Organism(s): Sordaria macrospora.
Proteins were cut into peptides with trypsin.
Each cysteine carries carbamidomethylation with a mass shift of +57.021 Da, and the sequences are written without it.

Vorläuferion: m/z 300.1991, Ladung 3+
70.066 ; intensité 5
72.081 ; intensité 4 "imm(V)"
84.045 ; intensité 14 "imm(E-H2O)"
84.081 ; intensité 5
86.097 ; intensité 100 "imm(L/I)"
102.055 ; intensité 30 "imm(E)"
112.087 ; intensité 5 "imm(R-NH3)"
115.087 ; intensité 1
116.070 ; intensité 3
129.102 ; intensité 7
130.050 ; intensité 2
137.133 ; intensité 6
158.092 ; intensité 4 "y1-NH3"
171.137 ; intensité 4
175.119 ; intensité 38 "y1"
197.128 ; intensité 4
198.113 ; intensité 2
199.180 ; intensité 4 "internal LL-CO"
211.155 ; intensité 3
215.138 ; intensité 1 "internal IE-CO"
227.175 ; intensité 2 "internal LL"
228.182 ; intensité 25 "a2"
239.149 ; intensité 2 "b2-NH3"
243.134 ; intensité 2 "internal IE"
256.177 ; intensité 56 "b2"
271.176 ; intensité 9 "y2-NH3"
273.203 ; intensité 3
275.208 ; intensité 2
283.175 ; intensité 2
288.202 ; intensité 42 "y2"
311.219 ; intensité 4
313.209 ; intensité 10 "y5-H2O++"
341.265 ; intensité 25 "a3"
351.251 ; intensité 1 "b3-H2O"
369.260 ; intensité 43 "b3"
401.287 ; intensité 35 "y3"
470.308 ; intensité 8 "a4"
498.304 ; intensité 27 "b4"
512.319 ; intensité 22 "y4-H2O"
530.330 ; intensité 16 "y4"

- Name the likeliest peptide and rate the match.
  RVIELLR
Match confidence: 0.99

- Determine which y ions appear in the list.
  y1, y2, y3 and y4.

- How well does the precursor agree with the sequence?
  theoretical_mz=300.1993; error=-0.6 ppm.